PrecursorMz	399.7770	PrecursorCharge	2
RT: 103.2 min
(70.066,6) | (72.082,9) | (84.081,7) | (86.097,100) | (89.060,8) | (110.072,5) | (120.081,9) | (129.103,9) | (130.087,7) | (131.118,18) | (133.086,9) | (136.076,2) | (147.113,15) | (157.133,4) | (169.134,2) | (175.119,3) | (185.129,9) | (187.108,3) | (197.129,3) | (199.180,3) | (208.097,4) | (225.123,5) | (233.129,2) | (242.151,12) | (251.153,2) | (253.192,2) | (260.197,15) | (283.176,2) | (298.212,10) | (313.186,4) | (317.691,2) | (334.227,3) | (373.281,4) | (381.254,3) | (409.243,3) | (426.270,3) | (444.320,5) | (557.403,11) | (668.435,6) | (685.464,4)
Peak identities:
84.081,K-NH3 immonium
86.097,L/I immonium
129.103,y1-H2O+
130.087,y1-NH3+
147.113,y1+
157.133,int. LA-CO
185.129,int. LA
225.123,b2-NH3+
242.151,b2+
260.197,y2+
298.212,int. LAI
313.186,int. QLA
373.281,y3+
409.243,b4-NH3+
426.270,b4+
444.320,y4+
557.403,y5+
668.435,y6-NH3+
685.464,y6+
First choice: LQLAIIK
Est. probability: 0.99
Modified residues: none
Molecular formula: C38H71N9O9
Monoisotopic mass: 797.5375 Da
Bonds covered: 6 of 6
Source protein: Splicing factor Cactin (cacn-1, G5EG14)
Location: 353-359
Protein's organism: Caenorhabditis elegans

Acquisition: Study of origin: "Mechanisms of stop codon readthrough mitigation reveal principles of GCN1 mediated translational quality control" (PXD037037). The study's record names Caenorhabditis elegans and Homo sapiens. The proteins underwent trypsin digestion. Spectra were acquired by HCD fragmentation; the instrument was Q Exactive HF.